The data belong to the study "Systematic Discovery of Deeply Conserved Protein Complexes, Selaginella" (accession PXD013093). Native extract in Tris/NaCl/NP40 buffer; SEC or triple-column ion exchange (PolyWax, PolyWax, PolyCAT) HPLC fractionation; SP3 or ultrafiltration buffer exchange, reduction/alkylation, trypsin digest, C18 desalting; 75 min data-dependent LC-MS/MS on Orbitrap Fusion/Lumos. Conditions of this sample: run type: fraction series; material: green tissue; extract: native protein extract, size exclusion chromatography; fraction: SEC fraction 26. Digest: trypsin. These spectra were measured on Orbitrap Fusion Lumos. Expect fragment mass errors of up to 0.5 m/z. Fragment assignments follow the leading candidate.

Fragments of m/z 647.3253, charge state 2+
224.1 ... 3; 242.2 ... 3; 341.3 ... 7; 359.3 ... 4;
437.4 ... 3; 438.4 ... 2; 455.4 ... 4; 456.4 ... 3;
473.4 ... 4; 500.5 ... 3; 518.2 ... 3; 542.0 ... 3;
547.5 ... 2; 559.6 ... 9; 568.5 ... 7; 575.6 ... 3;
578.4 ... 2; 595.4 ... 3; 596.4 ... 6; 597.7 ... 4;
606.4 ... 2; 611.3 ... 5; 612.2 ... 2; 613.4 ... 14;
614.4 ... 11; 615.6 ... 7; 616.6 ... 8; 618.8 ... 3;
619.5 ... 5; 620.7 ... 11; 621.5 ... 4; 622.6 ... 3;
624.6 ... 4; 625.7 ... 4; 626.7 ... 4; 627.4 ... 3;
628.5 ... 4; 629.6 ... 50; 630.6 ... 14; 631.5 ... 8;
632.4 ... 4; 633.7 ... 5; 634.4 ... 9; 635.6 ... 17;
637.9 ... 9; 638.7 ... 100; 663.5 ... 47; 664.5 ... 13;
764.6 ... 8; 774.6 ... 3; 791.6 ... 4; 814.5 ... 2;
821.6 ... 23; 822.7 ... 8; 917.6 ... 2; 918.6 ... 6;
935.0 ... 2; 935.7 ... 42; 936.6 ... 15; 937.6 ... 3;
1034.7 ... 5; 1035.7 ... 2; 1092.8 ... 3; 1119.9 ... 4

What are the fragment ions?
437.4: y3 +YVR, 663.5: y5 +PE, 764.6: y6 +T, 821.6: y7 +G, 935.7: y8 +N, 1034.7: y9 +V, 568.5: y10 2+ +T, 359.3: b4, 473.4: b5 +N, 631.5: b7 +GT, 917.6: y8-H2O, 918.6: y8-NH3, 559.6: y10-H2O 2+, 242.2: b3-H2O, 341.3: b4-H2O, 455.4: b5-H2O, 613.4: b7-H2O, 638.7: precursor-H2O 2+, 632.4: b7 isotope, 664.5: y5 isotope, 822.7: y7 isotope, 936.6: y8 isotope, 1035.7: y9 isotope

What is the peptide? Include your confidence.
* GTTVNGTPEYVR - 99%

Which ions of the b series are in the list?
b4, b5 and b7.

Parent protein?
NADP-dependent oxidoreductase domain-containing protein (SELMODRAFT_267791, D8RU64), residues 93 to 104.